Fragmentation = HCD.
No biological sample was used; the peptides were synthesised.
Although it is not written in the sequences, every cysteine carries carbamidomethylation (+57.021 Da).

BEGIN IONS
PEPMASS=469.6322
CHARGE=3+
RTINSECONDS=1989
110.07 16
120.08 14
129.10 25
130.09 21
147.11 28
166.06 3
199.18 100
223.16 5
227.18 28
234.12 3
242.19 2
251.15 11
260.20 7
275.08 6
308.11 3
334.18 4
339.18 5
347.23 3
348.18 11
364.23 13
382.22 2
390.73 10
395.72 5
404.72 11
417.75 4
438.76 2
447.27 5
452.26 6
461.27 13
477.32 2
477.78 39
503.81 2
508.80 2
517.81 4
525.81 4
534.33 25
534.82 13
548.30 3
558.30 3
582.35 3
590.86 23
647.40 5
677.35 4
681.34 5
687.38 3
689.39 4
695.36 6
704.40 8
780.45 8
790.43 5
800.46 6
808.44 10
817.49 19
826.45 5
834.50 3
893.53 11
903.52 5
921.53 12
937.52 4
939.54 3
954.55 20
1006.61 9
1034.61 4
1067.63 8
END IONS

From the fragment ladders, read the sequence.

Precursor neutral mass is 1405.875 Da (m/z 469.6322, charge state 3+).

y ions: C-terminus first, starting mass water plus a proton (19.018):
y1 147.11: +128.09 = K
y2 260.20: +113.09 = L/I
y3 347.23: +87.03 = S
y4 461.27: +114.04 = N
y5 548.30: +87.03 = S
y6 704.40: +156.10 = R
y7 817.49: +113.09 = L/I
y8 954.55: +137.06 = H
y9 1067.63: +113.08 = L/I
Last y ion to whole peptide (MH+): 339.25 = a gap of unknown composition

Putting the steps together: (339.25 Da)LHLRSNSLK. This is not a full sequence. Read L as L or I.

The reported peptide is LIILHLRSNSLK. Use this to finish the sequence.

339.25 Da is LII, whose residues add up to 339.252.
Peptide mass: 1405.877 Da (calculated).

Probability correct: 99%
Fragment ions:
110.07  immonium H
129.10  y1-H2O
130.09  y1-NH3
147.11  y1
199.18  a2
223.16  internal LH-CO
227.18  b2
242.19  y2-H2O
251.15  internal LH
260.20  y2
347.23  y3
364.23  internal ILH
461.27  y4
477.32  internal IILH
477.78  y8++
525.81  y9-NH3++
548.30  y5
582.35  y10-NH3++
590.86  y10++
647.40  y11++
687.38  y6-NH3
704.40  y6
800.46  y7-NH3
817.49  y7
937.52  y8-NH3
954.55  y8
1067.63  y9